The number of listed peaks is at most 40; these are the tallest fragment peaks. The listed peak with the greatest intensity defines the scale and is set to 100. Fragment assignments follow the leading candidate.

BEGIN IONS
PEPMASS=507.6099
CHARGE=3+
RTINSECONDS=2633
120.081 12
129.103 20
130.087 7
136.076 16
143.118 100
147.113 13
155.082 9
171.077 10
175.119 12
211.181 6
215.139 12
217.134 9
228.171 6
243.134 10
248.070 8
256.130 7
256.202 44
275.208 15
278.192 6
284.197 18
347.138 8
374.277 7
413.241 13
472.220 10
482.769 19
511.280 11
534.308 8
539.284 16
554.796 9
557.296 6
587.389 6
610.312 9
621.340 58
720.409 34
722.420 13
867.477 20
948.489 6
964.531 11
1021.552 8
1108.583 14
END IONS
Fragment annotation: 120.081 -> Imm-F, 129.103 -> y1-H2O, 130.087 -> y1-NH3, 143.118 -> a1, 147.113 -> y1, 155.082 -> internal GP, 215.139 -> internal LE-CO, 228.171 -> internal VK, 243.134 -> internal LE, 248.070 -> internal SC(+57.02), 256.202 -> a2, 275.208 -> y2, 284.197 -> b2, 347.138 -> internal VSC(+57.02), 374.277 -> y3, 413.241 -> b3, 482.769 -> y8 2+, 511.280 -> y9 2+, 534.308 -> y4, 539.284 -> b5-H2O, 554.796 -> y10 2+, 557.296 -> b5, 610.312 -> y11-H2O 2+, 621.340 -> y5, 720.409 -> y6, 867.477 -> y7, 964.531 -> y8, 1021.552 -> y9, 1108.583 -> y10
Possible identities: {"(+57.02)-ILESGPFVSC(+57.02)VKK": 0.70}
Measured neutral mass: 1519.808 Da

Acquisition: Species: Homo sapiens. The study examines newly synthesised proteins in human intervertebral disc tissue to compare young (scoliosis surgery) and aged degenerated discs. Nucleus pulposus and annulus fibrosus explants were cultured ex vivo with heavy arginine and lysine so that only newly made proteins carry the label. Conditions of this sample: material: nucleus pulposus; clinical group: adolescent idiopathic scoliosis (young, non-degenerated); treatment: ex vivo explant culture with heavy arginine and lysine in hypoxia (1% oxygen); time: 7 days; medium: arginine- and lysine-free alpha-MEM with 10% dialysed FBS, Arg6 and Lys4. Enzyme: trypsin. Recorded with HCD fragmentation (instrument: Orbitrap Fusion Lumos).